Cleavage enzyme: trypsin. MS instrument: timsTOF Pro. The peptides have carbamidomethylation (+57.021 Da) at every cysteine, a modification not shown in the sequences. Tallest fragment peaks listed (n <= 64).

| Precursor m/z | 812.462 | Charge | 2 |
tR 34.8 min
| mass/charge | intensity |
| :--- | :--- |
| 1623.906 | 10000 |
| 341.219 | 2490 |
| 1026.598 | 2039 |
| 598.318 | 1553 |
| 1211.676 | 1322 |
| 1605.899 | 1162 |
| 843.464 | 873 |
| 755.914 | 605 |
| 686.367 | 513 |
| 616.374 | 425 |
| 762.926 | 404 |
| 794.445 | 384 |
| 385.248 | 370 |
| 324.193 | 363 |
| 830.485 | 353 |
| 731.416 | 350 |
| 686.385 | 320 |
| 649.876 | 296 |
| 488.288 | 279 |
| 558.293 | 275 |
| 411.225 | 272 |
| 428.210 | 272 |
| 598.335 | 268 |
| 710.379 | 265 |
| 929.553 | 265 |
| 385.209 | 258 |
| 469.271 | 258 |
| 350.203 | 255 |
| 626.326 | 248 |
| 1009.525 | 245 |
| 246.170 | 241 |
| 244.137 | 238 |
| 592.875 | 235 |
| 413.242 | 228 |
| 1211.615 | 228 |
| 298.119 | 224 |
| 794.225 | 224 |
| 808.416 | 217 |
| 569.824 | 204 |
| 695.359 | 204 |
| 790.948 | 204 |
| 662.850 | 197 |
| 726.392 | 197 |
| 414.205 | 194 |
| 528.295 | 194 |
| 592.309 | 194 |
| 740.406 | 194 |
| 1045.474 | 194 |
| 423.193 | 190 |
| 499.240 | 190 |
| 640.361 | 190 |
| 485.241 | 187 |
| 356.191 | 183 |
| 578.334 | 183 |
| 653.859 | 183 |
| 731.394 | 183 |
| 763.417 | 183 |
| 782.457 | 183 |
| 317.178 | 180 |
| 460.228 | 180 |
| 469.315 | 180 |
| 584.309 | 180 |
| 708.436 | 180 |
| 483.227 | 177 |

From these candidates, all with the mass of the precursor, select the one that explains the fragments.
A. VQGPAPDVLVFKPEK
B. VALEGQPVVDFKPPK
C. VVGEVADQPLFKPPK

Choice B (VALEGQPVVDFKPPK).

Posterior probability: 99%
Identified fragments:
324.193: y3-NH3
341.219: y3
385.248: a4
411.225: PVVD internal
413.242: b4
469.315: y4
558.293: PVVDF internal
598.318: b6
616.374: y5
686.385: PVVDFK internal
695.359: b7
731.416: y6
762.926: y14^2+
794.445: b8
830.485: y7
929.553: y8
1026.598: y9
1211.676: y11
1623.906: prec